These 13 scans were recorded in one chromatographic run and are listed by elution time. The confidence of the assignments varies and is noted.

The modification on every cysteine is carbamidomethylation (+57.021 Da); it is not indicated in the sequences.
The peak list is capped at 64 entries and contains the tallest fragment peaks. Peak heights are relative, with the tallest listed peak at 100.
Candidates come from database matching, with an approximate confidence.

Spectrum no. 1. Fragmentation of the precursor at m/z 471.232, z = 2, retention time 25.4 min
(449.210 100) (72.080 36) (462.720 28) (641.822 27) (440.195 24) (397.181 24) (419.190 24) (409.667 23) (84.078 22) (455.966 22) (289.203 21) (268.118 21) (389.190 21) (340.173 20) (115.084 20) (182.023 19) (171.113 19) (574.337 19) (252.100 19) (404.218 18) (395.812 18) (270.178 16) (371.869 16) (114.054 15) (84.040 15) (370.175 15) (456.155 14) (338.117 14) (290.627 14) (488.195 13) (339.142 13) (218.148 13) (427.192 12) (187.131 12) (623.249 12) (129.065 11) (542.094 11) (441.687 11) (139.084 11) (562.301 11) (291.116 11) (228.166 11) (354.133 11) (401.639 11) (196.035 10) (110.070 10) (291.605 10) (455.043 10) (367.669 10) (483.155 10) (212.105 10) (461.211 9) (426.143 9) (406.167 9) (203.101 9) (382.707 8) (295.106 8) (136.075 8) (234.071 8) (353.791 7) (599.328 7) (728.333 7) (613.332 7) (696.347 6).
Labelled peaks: -
Best candidate: no confident match

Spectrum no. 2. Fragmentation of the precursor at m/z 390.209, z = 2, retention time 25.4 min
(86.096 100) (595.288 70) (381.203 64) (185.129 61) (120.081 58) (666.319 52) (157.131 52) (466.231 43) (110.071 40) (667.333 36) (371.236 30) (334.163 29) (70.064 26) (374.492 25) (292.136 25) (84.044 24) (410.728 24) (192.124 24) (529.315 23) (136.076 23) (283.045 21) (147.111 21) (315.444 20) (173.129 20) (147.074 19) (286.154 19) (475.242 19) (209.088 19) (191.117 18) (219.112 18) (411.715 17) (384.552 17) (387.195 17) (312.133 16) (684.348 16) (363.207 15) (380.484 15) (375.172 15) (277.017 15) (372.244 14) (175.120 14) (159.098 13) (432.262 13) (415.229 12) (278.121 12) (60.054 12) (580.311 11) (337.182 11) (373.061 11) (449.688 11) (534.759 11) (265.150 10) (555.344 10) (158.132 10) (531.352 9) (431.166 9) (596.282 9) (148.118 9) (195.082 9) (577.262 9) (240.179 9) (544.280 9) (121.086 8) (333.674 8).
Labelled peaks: 175.120 -> y1 +R | 595.288 -> y5 | 666.319 -> y6 +A | 185.129 -> b2 +LA | 387.195 -> b4 +SD | 577.262 -> y5-H2O | 157.131 -> a2 | 381.203 -> precursor-H2O^2 | 86.096 -> L/I immonium | 120.081 -> F immonium | 121.086 -> F immonium 13C
Best candidate: LASDFAR (less likely, 35%) / none of these (more likely than not, 65%)

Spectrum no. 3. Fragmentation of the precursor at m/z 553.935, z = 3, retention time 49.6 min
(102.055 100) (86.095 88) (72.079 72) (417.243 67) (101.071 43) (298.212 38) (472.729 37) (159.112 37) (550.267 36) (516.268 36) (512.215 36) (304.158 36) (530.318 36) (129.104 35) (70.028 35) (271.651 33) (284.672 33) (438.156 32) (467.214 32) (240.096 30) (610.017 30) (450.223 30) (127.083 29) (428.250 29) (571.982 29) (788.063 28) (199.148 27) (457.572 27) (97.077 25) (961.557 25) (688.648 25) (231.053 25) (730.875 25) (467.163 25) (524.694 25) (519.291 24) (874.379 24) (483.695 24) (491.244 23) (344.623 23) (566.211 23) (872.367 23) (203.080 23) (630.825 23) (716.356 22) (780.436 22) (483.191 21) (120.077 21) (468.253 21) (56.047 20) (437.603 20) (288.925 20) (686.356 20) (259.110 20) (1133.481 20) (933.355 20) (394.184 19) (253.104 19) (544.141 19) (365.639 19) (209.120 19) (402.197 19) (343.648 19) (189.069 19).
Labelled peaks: -
Best candidate: no peptide assigned

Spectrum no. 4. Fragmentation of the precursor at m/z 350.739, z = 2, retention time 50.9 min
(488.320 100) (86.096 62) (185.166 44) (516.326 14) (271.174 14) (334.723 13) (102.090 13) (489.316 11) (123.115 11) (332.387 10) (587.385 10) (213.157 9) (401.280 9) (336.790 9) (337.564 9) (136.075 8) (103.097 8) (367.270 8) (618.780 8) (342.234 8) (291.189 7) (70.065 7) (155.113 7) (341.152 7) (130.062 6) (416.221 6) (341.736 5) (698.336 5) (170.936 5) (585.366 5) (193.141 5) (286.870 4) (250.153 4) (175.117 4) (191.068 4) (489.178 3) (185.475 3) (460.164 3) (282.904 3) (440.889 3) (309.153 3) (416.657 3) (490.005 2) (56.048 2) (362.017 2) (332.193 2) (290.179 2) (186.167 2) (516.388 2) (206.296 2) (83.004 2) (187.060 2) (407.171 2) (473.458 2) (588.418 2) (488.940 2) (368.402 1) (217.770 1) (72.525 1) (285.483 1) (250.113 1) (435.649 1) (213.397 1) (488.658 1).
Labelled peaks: -
Best candidate: no confident match

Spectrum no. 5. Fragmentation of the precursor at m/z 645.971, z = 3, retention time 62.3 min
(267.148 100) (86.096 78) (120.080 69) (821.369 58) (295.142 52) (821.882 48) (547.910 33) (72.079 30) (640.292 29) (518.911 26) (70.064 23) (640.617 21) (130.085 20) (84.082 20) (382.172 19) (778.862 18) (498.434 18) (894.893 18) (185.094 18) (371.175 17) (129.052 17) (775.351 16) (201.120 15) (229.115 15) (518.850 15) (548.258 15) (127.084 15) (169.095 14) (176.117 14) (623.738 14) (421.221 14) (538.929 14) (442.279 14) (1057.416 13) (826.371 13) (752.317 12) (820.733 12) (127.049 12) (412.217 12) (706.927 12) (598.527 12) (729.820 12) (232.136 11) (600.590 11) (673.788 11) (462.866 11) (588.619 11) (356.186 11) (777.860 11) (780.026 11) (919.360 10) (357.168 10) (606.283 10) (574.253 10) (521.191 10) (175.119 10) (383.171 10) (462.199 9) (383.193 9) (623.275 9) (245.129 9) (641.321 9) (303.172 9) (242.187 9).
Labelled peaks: 752.317 -> y6 | 777.860 -> y13^2 | 821.369 -> y14^2 +S | 894.893 -> y15^2 +F | 295.142 -> b2 +FF | 382.172 -> b3 +S | 130.085 -> y1-NH3 | 548.258 -> b5-H2O | 267.148 -> a2 | 640.292 -> precursor-NH3^3 | 70.064 -> P immonium | 86.096 -> L/I immonium | 120.080 -> F immonium
Best candidate: FFSPSLADRYDEETMK (less likely, 35%) / none of these (more likely than not, 65%)

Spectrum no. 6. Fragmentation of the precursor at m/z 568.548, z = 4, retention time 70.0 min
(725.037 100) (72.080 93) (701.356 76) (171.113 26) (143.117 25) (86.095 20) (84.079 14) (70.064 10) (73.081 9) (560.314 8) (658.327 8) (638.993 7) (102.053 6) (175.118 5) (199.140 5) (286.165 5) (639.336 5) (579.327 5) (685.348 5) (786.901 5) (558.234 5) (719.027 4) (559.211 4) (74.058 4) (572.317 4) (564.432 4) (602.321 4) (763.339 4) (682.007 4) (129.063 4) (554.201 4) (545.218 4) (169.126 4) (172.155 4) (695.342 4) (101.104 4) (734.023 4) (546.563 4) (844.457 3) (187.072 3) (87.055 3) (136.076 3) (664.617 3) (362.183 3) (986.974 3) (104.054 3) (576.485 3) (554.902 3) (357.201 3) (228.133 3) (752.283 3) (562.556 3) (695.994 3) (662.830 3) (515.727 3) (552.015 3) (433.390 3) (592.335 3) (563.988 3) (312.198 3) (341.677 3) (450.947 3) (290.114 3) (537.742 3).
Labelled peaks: -
Best candidate: unknown

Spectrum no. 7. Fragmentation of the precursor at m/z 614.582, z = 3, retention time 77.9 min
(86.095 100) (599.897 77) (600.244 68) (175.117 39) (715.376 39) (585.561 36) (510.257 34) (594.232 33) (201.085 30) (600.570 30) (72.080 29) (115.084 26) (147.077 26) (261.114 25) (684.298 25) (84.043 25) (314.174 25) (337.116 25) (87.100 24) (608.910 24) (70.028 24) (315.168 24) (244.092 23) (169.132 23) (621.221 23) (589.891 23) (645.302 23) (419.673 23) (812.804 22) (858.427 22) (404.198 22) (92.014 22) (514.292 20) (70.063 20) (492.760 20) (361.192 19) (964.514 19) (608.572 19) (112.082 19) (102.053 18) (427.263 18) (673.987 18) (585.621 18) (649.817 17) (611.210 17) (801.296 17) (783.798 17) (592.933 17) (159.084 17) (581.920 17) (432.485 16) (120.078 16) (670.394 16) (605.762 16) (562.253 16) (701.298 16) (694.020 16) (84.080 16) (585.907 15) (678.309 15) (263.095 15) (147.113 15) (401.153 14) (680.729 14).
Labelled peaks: -
Best candidate: unassigned

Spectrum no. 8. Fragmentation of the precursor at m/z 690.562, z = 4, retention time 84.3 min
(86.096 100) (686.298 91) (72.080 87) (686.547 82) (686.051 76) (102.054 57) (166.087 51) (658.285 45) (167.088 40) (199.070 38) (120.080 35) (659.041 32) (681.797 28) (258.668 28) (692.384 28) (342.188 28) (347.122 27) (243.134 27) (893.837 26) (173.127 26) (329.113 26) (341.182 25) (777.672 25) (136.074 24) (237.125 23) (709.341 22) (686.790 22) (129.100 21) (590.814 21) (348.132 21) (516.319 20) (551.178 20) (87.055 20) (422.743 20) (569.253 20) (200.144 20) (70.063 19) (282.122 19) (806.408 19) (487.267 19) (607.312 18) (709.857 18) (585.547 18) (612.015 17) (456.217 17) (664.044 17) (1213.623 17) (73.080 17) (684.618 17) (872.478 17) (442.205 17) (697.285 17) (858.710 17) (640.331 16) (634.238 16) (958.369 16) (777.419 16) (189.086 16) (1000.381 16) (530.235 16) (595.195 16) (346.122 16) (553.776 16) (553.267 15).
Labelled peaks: -
Best candidate: no peptide assigned

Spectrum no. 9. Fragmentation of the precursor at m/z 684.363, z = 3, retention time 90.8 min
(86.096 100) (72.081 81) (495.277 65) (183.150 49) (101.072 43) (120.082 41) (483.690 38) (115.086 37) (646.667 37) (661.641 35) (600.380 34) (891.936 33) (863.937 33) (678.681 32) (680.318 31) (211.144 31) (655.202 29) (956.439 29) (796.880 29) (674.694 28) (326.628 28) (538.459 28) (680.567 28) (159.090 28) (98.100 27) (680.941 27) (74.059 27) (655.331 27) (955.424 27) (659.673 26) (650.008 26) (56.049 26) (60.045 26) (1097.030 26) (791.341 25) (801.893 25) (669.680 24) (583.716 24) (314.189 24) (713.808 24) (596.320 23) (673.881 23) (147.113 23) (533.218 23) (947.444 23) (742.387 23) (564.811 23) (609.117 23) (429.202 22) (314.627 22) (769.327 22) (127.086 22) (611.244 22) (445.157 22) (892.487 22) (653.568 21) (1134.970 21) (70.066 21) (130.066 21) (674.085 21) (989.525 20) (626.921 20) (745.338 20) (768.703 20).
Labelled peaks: -
Best candidate: unassigned

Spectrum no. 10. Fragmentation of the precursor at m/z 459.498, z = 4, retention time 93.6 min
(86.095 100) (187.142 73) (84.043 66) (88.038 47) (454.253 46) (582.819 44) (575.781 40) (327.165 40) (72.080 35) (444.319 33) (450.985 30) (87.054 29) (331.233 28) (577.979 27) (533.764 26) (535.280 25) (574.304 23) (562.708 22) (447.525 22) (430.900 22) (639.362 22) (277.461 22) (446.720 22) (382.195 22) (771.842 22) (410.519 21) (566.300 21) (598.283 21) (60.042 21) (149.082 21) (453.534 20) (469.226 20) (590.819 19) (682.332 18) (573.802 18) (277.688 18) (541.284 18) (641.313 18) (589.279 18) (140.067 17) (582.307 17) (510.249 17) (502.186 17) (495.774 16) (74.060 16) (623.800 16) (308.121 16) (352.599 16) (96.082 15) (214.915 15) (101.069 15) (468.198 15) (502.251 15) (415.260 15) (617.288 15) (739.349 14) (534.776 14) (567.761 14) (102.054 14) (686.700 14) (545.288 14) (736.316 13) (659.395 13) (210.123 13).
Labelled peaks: -
Best candidate: not identified

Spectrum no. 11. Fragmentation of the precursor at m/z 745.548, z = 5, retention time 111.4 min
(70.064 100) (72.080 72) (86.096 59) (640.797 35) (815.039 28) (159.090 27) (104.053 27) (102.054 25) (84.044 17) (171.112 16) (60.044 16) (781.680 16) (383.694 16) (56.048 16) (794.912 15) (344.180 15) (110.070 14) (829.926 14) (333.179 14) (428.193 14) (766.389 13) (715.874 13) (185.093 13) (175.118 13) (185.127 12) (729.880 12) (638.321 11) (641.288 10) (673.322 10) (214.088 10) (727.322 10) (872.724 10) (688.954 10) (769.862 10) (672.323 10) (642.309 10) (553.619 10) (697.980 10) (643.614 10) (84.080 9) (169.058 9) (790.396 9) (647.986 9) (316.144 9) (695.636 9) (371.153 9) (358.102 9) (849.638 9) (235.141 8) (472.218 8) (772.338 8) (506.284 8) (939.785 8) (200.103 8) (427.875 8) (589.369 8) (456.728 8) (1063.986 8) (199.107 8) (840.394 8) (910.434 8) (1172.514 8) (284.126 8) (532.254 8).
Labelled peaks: -
Best candidate: no confident match

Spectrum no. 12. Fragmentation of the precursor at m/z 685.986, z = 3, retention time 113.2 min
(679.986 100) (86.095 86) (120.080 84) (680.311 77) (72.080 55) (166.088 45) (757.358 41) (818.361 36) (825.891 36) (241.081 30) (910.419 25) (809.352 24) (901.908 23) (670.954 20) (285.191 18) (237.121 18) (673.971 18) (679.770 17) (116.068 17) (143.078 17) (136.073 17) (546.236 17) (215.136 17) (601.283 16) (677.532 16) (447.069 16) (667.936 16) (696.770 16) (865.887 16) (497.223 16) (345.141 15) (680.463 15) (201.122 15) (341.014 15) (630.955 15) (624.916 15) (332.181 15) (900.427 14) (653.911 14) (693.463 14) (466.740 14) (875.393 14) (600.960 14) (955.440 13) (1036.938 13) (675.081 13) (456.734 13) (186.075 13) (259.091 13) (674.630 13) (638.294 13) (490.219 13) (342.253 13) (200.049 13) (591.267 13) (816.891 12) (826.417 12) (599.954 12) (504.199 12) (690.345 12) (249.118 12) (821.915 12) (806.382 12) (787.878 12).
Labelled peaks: -
Best candidate: not identified

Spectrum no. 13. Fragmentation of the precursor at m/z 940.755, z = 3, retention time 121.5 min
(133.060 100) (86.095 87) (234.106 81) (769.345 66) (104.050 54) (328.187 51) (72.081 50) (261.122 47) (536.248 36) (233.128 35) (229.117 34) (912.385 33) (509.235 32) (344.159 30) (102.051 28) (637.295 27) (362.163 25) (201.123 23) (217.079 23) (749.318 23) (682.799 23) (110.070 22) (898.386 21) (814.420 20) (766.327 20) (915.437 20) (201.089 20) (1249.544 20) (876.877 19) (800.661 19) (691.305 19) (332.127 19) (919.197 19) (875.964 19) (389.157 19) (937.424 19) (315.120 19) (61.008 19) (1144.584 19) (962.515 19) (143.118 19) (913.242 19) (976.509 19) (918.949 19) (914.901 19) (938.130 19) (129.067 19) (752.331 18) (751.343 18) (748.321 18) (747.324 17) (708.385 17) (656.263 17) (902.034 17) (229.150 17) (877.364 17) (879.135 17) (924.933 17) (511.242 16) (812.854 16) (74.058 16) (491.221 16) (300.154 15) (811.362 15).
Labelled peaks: -
Best candidate: unassigned

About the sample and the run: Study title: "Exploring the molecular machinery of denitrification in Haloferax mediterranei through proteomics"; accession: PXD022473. Organism(s): Haloferax mediterranei ATCC 33500. Conditions of this sample: strain: R-4 (ATCC 33500); material: membrane fraction (detergent micelles); genotype: wild type; treatment: anaerobic with 50 mM nitrate (denitrifying); time: 6 days anaerobic incubation; medium: 20% salt water with 0.5% yeast extract; extract: Triton X-100 solubilised membrane proteins; method: reversed-phase peptide LC, positive ESI QTOF, Auto MS/MS. Protease: trypsin. The data were collected using CID fragmentation.